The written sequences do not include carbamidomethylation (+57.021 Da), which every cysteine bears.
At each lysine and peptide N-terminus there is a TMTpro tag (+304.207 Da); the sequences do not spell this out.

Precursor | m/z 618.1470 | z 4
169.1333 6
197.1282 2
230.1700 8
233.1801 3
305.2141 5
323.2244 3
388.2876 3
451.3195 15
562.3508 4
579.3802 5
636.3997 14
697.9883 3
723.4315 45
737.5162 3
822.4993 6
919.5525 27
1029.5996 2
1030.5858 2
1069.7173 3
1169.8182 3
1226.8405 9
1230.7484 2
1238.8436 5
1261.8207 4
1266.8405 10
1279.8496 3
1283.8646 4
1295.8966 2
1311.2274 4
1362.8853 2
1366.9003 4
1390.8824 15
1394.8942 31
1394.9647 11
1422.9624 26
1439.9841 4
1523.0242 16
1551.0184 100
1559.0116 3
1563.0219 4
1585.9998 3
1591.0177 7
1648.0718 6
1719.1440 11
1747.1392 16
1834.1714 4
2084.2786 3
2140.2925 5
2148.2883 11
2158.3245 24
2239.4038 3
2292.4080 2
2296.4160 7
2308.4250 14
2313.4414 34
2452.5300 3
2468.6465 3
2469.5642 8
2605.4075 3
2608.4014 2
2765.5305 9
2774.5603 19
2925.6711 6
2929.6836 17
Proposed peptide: KKGPVQPVSGQK
Confidence: near certain
Formula: C87[13C]28H197N21[15N]8O28
Calculated monoisotopic mass: 2468.5585 Da
Precursor mass error: +0.2 ppm
Matched intensity: 54%
Bond coverage: 10 of 11
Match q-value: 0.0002
Protein match: Tubulin polyglutamylase complex subunit 2 (Tpgs2, Q6AXS8)
Taxon: Rattus norvegicus
Ions assigned: 169.1333 int PV-CO, 197.1282 int PV, 305.2141 cleaved tag, 451.3195 y1, 562.3508 y2-NH3, 579.3802 y2, 636.3997 y3, 723.4315 y4, 737.5162 b1, 822.4993 y5, 919.5525 y6, 1029.5996 y7-H2O, 1030.5858 y7-NH3, 1169.8182 b2, 1226.8405 b3, 1394.9647 a5, 1422.9624 b5, 1523.0242 a6, 1551.0184 b6, 1648.0718 b7, 1719.1440 a8, 1747.1392 b8, 1834.1714 b9, 2469.5642 precursor

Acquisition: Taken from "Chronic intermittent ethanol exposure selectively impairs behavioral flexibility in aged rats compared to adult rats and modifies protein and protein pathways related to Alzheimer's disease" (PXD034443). Species of origin: Rattus norvegicus. The sample: material: hippocampus; time: young adult (8 weeks old at start); tmt mix: ethanol gavage and water gavage rats; fraction: 24. Digestion protease: trypsin. Instrument for these spectra: Q Exactive HF.